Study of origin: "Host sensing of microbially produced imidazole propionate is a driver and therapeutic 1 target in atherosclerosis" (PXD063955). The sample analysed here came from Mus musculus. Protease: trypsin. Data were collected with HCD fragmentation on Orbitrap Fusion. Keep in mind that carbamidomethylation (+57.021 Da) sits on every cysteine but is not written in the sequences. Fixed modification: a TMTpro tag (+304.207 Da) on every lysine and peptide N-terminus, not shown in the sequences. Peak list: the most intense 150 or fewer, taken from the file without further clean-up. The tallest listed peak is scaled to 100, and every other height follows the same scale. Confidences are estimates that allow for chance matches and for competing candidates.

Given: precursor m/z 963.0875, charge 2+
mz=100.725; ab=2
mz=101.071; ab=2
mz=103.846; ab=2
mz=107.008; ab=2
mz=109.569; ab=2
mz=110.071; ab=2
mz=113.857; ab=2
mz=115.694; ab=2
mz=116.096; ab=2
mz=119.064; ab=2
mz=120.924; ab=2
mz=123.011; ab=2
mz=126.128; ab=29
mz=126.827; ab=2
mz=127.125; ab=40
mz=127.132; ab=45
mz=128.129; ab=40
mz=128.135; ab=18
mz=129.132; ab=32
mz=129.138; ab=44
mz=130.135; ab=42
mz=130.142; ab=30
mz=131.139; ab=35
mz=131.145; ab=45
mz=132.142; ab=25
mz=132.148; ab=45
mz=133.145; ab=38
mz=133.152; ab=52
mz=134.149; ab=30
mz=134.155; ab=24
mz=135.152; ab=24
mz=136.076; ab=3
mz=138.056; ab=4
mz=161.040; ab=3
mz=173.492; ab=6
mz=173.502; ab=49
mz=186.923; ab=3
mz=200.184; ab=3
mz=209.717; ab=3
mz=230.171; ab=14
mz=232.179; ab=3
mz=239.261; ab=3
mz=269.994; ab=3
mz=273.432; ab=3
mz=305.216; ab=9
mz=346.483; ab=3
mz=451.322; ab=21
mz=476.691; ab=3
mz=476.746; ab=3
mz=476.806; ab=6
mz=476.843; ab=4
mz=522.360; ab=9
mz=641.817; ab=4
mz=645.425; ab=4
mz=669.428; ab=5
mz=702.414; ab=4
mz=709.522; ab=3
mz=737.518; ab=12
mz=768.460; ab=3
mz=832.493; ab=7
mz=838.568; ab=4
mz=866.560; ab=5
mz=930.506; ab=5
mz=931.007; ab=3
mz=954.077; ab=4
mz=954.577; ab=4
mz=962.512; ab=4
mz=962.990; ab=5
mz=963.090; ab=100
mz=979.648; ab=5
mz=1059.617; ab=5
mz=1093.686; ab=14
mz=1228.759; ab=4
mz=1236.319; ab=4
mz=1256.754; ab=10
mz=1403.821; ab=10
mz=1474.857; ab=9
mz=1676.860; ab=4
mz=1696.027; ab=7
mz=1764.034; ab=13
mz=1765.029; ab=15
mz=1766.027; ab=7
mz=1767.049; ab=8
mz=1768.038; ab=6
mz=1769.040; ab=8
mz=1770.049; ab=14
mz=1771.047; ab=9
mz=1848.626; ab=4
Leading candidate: KELNYFAK
Estimated confidence: near certain, 99%
Other contenders: none found
Elemental formula: C72[13C]21H148N14[15N]6O22; Calculated mass: 1924.1604 Da; Precursor error: +0.0 ppm; Taxon: Mus musculus; Precursor neutral mass: 1924.160 Da; Stretches of unproven order: none
Matched peaks:
ion	m/z
y_1	451.322
y_2	522.360
y_3	669.428
y_4	832.493
y_6	1059.617
b_1	737.518
b_2	866.560
b_3	979.648
b_4	1093.686
b_5	1256.754
b_6	1403.821
b_6^2+	702.414
b_7	1474.857
a_1	709.522
a_2	838.568
a_5	1228.759
parent-H2O^2+	954.077
parent^2+	963.090
immonium Y	136.076
intact tag	305.216
reporter	126.128
reporter	127.125
reporter	127.132
reporter	128.129
reporter	128.135
reporter	129.132
reporter	129.138
reporter	130.135
reporter	130.142
reporter	131.139
reporter	131.145
reporter	132.142
reporter	132.148
reporter	133.145
reporter	133.152
reporter	134.149
reporter	134.155
reporter	135.152
parent-H2O^2+ iso1	954.577